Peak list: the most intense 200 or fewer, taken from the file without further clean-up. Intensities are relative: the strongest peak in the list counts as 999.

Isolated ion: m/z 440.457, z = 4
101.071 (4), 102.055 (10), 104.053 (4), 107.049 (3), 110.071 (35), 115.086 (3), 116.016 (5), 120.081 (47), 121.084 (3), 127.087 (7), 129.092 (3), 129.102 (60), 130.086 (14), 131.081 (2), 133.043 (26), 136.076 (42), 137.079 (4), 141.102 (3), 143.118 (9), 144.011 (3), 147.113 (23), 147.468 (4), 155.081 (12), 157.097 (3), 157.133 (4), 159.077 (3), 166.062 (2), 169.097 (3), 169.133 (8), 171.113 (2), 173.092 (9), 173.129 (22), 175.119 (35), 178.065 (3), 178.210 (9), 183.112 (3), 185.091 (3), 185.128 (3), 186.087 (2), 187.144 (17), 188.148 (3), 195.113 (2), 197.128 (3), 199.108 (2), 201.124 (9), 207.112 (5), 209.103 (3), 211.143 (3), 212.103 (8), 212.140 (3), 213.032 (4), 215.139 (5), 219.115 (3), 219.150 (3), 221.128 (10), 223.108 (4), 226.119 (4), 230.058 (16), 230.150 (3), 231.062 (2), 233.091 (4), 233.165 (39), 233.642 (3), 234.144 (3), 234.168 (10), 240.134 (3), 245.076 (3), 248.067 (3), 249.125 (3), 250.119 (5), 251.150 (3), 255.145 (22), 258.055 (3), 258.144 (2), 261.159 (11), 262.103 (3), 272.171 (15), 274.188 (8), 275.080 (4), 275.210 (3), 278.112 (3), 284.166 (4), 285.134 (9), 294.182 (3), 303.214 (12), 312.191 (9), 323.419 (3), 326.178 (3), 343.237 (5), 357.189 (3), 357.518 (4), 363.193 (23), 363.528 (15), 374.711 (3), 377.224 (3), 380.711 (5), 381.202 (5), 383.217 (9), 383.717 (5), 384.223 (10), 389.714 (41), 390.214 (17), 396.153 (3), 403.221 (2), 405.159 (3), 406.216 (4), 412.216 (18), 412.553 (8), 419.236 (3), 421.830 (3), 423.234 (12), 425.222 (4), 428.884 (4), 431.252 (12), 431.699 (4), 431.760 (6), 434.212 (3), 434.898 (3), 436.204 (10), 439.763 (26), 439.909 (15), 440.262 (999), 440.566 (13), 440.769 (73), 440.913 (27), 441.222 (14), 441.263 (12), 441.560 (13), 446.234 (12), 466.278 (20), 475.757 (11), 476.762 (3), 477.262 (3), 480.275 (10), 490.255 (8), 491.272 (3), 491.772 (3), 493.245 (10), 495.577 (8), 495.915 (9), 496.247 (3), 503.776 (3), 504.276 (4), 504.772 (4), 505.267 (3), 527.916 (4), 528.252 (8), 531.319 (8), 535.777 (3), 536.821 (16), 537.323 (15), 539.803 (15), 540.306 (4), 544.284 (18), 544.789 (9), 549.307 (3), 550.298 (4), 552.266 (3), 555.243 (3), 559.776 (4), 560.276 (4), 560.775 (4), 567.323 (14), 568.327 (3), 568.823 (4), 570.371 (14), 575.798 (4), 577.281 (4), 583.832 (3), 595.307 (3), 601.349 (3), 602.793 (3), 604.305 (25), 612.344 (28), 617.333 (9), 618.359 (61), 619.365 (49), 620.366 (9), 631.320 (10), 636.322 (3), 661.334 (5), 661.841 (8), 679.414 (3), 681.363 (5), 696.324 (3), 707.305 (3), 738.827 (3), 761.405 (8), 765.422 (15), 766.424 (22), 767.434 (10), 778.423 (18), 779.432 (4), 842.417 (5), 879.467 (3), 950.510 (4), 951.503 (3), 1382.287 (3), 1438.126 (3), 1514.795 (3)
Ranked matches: {"C[Carbamidomethyl]NYSFHATPNTYKR": "99%"}
Mods: carbamidomethylation on C1
Calculated mass: 1757.7944 Da
Matched intensity: 19%
Order taken from the database: C1-N2
Ions assigned: 120.081 is imm F, 136.076 is imm Y, 389.714 is y6++, 175.119 is y1+, 110.071 is imm H, 133.043 is a1+, 604.305 is internal PNTYK, 363.193 is y9+++, 466.278 is y3+, 778.423 is y6+, 544.284 is y9++, 412.216 is y10+++, 390.214 is y6++ isotope, 363.528 is y9+++ isotope, 567.323 is y4+, 303.214 is y2+, 475.757 is y8++, 436.204 is p-NH3++++, 495.915 is y12+++ isotope, 544.789 is y9++ isotope, 412.553 is y10+++ isotope, 495.577 is y12+++, 681.363 is y5+, 661.334 is y11++, 381.202 is y6-NH3++, 380.711 is y6-H2O++, 275.080 is b2+, 284.166 is y4++, 950.510 is y8+, 137.079 is imm Y isotope, 779.432 is y6+ isotope, 550.298 is y4-NH3+, 535.777 is y9-NH3++, 879.467 is y7+, 568.327 is y4+ isotope, 496.247 is y12+++ 2nd isotope, 121.084 is imm F isotope, 405.159 is b6++, 258.055 is b2-NH3+, 549.307 is y4-H2O+, 396.153 is b6-H2O++, 951.503 is y8+ isotope, 233.642 is y3++

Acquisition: Sample conditions: run type: standard; material: synthetic tryptic peptide pool. These are HCD spectra acquired on Orbitrap Fusion ETD. No biological sample was used; the peptides were synthesised.